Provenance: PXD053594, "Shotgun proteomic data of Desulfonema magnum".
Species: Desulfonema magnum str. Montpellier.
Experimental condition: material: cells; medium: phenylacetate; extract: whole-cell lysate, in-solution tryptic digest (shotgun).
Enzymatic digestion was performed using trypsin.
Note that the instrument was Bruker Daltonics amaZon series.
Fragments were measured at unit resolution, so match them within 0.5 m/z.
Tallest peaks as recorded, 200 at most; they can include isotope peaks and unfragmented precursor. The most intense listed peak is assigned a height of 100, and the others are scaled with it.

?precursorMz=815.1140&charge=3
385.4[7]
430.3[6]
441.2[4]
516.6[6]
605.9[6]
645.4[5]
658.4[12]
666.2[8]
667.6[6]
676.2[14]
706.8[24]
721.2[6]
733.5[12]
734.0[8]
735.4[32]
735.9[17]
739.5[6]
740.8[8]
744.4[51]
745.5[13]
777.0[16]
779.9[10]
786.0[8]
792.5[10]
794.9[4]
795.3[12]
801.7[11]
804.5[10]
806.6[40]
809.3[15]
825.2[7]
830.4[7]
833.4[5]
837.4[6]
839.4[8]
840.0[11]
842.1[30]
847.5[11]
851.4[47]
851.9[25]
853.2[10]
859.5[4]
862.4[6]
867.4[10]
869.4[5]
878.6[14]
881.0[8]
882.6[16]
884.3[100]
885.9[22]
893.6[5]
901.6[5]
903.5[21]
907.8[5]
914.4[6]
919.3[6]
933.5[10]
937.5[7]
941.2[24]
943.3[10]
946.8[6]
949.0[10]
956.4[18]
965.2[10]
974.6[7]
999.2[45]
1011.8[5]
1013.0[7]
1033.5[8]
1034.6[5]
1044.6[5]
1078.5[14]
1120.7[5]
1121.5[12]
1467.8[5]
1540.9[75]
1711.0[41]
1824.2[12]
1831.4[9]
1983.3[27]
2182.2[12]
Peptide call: GGFSVDIGVAAFLPGSQADLRPIR
Probability: 90%
Mods: none
Calculated mass: 2442.3019 Da
Matched intensity: 42%
Protein's organism: Desulfonema magnum
Neutral mass: 2442.320 Da
Order not fixed by the main ion series: G1-F3, S4-D6, L13-P22, I23-R24
What each peak is: 430.3 is b5-H2O, 658.4 is b7-H2O, 676.2 is b7, 733.5 is b8, 735.4 is y13^2, 804.5 is a9, 806.6 is y15^2, 809.3 is prec-H2O^3, 847.5 is y16-NH3^2 or y16-H2O^2, 884.3 is y17^2, 903.5 is b10, 941.2 is y18^2, 943.3 is b20-H2O^2, 956.4 is b11-H2O, 974.6 is b11, 1078.5 is b22^2, 1121.5 is b12, 1540.9 is y14, 1711.0 is y16, 2182.2 is y21